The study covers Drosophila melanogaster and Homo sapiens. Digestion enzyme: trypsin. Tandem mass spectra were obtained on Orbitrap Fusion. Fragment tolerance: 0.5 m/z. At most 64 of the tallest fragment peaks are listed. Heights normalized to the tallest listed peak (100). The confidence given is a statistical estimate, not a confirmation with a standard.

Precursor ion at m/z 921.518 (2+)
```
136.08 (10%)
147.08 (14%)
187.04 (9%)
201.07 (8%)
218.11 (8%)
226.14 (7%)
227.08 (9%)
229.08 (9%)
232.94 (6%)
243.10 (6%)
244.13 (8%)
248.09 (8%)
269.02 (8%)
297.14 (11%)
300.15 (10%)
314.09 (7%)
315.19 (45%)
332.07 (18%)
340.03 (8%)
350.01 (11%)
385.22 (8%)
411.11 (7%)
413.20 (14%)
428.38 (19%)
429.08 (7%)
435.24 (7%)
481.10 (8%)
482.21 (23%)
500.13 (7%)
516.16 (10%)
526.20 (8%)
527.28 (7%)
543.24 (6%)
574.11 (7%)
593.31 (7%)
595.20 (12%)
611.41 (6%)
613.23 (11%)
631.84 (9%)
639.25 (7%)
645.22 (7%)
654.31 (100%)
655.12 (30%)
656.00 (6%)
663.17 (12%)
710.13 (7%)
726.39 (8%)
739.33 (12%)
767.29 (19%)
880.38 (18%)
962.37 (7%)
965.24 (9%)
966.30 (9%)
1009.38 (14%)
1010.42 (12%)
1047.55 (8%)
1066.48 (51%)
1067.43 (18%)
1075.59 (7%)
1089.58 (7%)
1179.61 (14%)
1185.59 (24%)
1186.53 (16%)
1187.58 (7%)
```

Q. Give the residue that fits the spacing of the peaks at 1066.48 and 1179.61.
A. Gap: 113.13 | Match: leucine or isoleucine (L/I) | Residue mass: 113.08

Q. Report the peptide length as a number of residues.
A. 17 residues in total.

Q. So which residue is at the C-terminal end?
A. The residue is lysine (K).

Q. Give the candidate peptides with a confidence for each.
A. YSVLEALGELIPELPAK
How sure: 0.99

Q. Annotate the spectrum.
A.
ion	m/z
y1 +K	147.08
y2 +A	218.11
y3 +P	315.19
y6 +PEL	654.31
y7 +I	767.29
y8 +L	880.38
y9 +E	1009.38
y10 +G	1066.48
y11 +L	1179.61
b3 +YSV	350.01
b6 +LEA	663.17
b9 +LGE	962.37
b10 +L	1075.59
y2-NH3	201.07
y3-H2O	297.14
y4-NH3	411.11
b2-H2O	232.94
b3-H2O	332.07
b5-H2O	574.11
b6-H2O	645.22
a4	435.24
a10	1047.55
y6+i	655.12
y10+i	1067.43

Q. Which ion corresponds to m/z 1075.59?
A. m/z: 1075.59 | Ion: b10 | Description: the first 10 residues (YSVLEALGEL), charge 1+

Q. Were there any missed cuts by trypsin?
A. Count: 0.

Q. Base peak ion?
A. m/z 654.31 represents y6, namely the last 6 residues (PELPAK), charge 1+.

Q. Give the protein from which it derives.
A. RE32990p (Rbf2, Q9VF04, Drosophila melanogaster), residues 247 to 263.